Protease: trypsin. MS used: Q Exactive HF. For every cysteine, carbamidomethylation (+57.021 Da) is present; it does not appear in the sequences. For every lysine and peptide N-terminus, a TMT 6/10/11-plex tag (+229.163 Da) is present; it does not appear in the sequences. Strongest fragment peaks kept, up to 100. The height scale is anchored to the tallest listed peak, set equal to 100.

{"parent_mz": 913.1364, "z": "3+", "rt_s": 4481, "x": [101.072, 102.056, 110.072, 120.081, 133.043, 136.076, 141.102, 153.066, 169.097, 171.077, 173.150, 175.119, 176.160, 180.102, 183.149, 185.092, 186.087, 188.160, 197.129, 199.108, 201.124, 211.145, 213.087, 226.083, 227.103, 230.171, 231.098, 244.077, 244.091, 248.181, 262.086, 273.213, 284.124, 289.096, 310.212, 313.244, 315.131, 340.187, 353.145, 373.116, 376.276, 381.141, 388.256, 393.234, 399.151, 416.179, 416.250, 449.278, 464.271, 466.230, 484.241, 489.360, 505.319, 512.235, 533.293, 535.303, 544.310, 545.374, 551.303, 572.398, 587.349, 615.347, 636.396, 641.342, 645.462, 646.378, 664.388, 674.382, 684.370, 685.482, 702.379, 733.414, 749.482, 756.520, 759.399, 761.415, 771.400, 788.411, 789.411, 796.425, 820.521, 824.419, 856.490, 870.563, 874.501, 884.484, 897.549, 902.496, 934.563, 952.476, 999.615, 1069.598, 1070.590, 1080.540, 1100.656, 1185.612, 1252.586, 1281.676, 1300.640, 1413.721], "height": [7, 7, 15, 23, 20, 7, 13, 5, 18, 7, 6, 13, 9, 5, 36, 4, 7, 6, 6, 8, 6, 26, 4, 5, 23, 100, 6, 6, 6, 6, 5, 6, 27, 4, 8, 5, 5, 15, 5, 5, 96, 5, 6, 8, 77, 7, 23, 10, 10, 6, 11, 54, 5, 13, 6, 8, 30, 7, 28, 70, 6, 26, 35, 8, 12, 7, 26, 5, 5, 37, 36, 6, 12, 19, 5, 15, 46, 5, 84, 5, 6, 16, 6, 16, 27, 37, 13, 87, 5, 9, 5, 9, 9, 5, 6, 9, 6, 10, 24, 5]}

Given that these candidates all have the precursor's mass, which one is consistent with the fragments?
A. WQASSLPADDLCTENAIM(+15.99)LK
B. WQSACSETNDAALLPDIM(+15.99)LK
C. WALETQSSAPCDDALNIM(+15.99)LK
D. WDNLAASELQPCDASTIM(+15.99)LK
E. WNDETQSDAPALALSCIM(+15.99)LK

Candidate A.

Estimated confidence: high, 99%
Fragment annotation:
101.072: Imm-Q
102.056: Imm-E
133.043: Imm-C(cam)
230.171: tag ion
284.124: int(PAD)
315.131: int(ENA)
376.276: y1
388.256: a1
399.151: int(PADD)
416.179: int(TENA)
416.250: b1
489.360: y2
512.235: int(PADDL)
544.310: b2
572.398: y3-CH4SO
587.349: a3
615.347: b3
636.396: y3
674.382: a4
684.370: b4-H2O
685.482: y4-CH4SO
702.379: b4
749.482: y4
756.520: y5-CH4SO
761.415: a5
771.400: b5-H2O
789.411: b5
820.521: y5
870.563: y6-CH4SO
874.501: a6
884.484: b6-H2O
902.496: b6
934.563: y6
1070.590: b8
1100.656: y8-CH4SO
1185.612: b9
1300.640: b10
1413.721: b11